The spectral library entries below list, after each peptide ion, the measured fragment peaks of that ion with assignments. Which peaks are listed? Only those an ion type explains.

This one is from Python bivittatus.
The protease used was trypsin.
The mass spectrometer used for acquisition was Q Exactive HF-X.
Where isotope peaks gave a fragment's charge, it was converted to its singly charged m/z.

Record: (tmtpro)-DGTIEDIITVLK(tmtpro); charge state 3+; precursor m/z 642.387
173.129 | 59 <int. TV-CO>
197.129 | 59 <int. TI-H2O>
201.123 | 53 <int. TV>
215.139 | 30 <int. TI>
227.066 | 44 <int. ED-H2O>
243.134 | 22 <int. IE>
245.077 | 102 <int. ED>
305.215 | 39 <intact tag>
358.161 | 57 <int. IED>
420.242 | 33 <b1>
451.320 | 409 <y1>
560.301 | 48 <b3-H2O>
564.404 | 539 <y2>
578.311 | 165 <b3>
663.400 | 34 <a4>
663.473 | 115 <y3>
673.384 | 71 <b4-H2O>
691.395 | 282 <b4>
764.521 | 153 <y4>
820.437 | 109 <b5>
877.603 | 43 <y5>
935.464 | 999 <b6>
1048.548 | 242 <b7>
1244.671 | 70 <b9-H2O>
1262.679 | 39 <b9>
Reliability: high, 99%

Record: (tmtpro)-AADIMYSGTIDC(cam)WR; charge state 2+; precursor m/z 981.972
175.119 | 250 <y1>
305.214 | 233 <intact tag>
344.172 | 91 <y2-NH3>
348.256 | 123 <a1>
376.251 | 414 <b1>
447.289 | 144 <b2>
521.229 | 999 <y3>
562.316 | 787 <b3>
675.399 | 322 <b4>
806.440 | 324 <b5>
907.409 | 134 <y7>
969.504 | 74 <b6>
970.505 | 82 <b6 13C>
994.441 | 94 <y8>
1157.503 | 236 <y9>
1214.601 | 77 <b9>
1288.544 | 323 <y10>
1442.712 | 160 <b11>
Reliability: high, 99%

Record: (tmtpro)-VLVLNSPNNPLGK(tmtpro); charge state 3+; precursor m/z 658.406
212.103 | 210 <int. PN>
305.214 | 125 <intact tag>
326.146 | 217 <int. PNN>
376.288 | 86 <a1>
404.283 | 379 <b1>
451.320 | 254 <y1>
508.341 | 999 <y2>
517.367 | 548 <b2>
616.435 | 920 <b3>
621.425 | 343 <y3>
718.478 | 947 <y4>
729.519 | 513 <b4>
832.521 | 75 <y5>
843.562 | 361 <b5>
912.583 | 132 <b6-H2O>
930.594 | 395 <b6>
1238.707 | 68 <b9-NH3>
Reliability: high, 99%